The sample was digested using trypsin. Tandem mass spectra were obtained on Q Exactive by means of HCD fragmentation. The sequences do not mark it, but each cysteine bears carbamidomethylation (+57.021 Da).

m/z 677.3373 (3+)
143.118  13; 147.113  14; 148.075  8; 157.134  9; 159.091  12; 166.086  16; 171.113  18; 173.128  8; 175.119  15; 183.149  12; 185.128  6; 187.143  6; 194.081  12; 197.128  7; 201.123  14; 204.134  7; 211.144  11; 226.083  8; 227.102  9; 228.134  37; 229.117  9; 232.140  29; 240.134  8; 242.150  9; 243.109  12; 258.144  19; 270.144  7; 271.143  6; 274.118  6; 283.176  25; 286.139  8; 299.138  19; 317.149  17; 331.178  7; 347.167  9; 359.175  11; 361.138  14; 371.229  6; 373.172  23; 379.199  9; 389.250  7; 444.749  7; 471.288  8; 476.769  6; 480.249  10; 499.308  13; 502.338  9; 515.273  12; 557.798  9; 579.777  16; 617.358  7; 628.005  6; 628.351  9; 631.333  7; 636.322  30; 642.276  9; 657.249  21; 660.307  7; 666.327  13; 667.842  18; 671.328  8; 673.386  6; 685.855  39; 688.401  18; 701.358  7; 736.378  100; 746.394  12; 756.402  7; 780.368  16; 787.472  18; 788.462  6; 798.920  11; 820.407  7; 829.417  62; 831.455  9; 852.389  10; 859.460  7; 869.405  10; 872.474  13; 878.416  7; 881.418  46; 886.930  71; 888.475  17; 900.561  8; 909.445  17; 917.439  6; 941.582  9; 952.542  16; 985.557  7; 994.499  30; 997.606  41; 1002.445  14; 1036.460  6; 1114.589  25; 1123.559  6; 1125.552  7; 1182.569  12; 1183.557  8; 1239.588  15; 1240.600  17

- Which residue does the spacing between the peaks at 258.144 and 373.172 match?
  The peaks are 115.028 apart, matching aspartate (D) with residue mass 115.027.

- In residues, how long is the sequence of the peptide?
  19 residues.

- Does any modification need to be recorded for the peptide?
  The answer is no.

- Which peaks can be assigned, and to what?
  y1 +R at 175.119, y2 +G at 232.140, y3 +D at 347.167, y10 at 1002.445, y11^2 +R at 579.777, y12^2 +I at 636.322, y13^2 +V at 685.855, y14^2 +T at 736.378, y15^2 +W at 829.417, y16^2 +D at 886.930, b3 +SGL at 258.144, b4 +D at 373.172, y15-H2O^2 at 820.407, y16-NH3^2 at 878.416, b3-H2O at 240.134, precursor-H2O^3 at 671.328, internal GGL at 228.134, internal GLD at 286.139, immonium W at 159.091

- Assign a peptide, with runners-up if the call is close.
  1) SGLDWTVIRPGGLSEDDGR | confident

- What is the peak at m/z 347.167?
  For m/z 347.167, the assignment is y3: the last 3 residues (DGR), charge 1+.

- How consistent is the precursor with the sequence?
  Error +1.8 ppm vs. calculated m/z 677.3361.